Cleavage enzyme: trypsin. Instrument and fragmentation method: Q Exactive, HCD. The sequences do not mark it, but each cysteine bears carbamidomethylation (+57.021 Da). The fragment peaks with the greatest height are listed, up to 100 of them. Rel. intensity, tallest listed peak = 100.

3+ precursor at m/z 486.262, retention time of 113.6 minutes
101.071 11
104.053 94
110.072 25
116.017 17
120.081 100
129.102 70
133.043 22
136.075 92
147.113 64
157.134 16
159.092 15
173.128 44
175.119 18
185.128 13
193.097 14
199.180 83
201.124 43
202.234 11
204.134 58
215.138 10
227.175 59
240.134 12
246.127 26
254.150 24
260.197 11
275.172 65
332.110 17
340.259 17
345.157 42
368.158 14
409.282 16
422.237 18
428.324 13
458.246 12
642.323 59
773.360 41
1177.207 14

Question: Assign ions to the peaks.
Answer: [(120.081, "imm(F)"), (104.053, "imm(M)"), (136.075, "imm(Y)"), (199.180, "a2"), (129.102, "y1-H2O"), (275.172, "y3"), (147.113, "y1"), (642.323, "y6"), (227.175, "b2"), (204.134, "y2"), (345.157, "internal LAC"), (773.360, "y7"), (133.043, "imm(C(cam))"), (422.237, "y4"), (340.259, "b3"), (157.134, "internal LA-CO"), (368.158, "internal GYF"), (185.128, "internal LA")]

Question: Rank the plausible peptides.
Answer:
1. LILACIMGYFAGK [99%]

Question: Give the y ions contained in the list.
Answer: y1, y2, y3, y4, y6 and y7.

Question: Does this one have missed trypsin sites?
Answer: Zero.

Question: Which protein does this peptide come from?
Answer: OCIA domain-containing protein 1 (OCIAD1, Q9NX40), residues 79 to 91.

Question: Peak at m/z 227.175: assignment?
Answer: The identity of the m/z 227.175 peak is b2: the first 2 residues (LI), charge 1+.